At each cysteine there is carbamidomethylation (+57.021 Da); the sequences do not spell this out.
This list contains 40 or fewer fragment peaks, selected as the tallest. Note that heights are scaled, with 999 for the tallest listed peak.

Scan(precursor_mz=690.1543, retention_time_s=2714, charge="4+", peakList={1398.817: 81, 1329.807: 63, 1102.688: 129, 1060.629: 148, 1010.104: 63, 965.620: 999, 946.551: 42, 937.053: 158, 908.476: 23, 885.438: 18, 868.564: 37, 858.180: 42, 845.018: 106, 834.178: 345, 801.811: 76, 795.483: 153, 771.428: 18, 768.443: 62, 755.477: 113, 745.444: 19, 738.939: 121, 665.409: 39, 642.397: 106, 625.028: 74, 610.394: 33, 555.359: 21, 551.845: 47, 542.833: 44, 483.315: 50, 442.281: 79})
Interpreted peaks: y4 at 442.281, y5 +I at 555.359, y6 +S at 642.397, y7 +L at 755.477, y8 +L at 868.564, y9 +P at 965.620, y9^2+ at 483.315, y10 +H at 1102.688, y10^2+ at 551.845, y12 +NL at 1329.807, y12^2+ at 665.409, y13^2+ +F at 738.939, y14^2+ +L at 795.483, y15^2+ +V at 845.018, y17^2+ +KW[+15.9949] at 1010.104, y18^2+ +T at 1060.629, y21^3+ +GLI at 801.811, y22^3+ +P at 834.178, y10-H2O^2+ at 542.833, y16-H2O^2+ at 937.053, int(PGLITK) at 610.394
Leading candidate: ADAPGLITKW[+15.9949]VLFNLHPLLSIGLPR
Confidence in the match: weak
Precursor neutral mass: 2756.588 Da

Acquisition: The sample was sourced from Arabidopsis thaliana. Experimental condition: strain: Col-0; time: 2.5 weeks growth; medium: soil, 16 hour photoperiod. Cleavage enzyme: trypsin. Instrument used: Q Exactive.